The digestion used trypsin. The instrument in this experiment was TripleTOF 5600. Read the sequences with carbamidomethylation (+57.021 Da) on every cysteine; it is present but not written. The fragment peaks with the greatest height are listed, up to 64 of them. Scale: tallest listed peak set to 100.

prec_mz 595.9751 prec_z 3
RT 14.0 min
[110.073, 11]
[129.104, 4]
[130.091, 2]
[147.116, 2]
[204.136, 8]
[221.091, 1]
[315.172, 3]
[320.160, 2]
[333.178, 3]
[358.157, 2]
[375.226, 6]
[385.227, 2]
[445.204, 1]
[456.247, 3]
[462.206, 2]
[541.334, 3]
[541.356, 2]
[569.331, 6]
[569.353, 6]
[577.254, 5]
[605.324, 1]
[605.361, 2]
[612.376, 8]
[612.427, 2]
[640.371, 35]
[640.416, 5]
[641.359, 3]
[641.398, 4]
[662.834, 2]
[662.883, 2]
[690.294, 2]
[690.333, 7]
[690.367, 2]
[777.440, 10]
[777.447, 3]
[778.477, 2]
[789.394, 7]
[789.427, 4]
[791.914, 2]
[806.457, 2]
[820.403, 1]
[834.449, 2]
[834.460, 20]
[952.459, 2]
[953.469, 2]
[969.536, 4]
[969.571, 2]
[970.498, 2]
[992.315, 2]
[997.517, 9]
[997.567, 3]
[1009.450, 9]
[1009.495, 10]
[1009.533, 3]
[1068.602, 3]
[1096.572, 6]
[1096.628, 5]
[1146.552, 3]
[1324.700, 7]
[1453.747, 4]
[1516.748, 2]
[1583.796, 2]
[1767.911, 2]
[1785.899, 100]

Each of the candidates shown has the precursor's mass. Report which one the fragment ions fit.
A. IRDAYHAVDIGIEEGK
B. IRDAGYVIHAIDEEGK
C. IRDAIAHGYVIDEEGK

It's C: IRDAIAHGYVIDEEGK.

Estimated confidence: 99%
Explained peaks: 640.37 b(6) | 834.46 b(8) | 110.07 Imm-H | 777.44 b(7) | 1009.50 y(9) | 997.52 b(9) | 204.14 y(2) | 690.33 y(6) | 1324.70 b(12) | 789.39 y(7) | 569.33 b(5) | 1096.57 b(10) | 577.25 y(5) | 1453.75 b(13) | 129.10 y(1)-H2O | 333.18 y(3) | 315.17 y(3)-H2O | 1068.60 a(10) | 1146.55 y(10) | 385.23 b(3) | 320.16 GYV internal | 1516.75 y(14) | 952.46 y(8) | 820.40 b(15)++ | 221.09 GY internal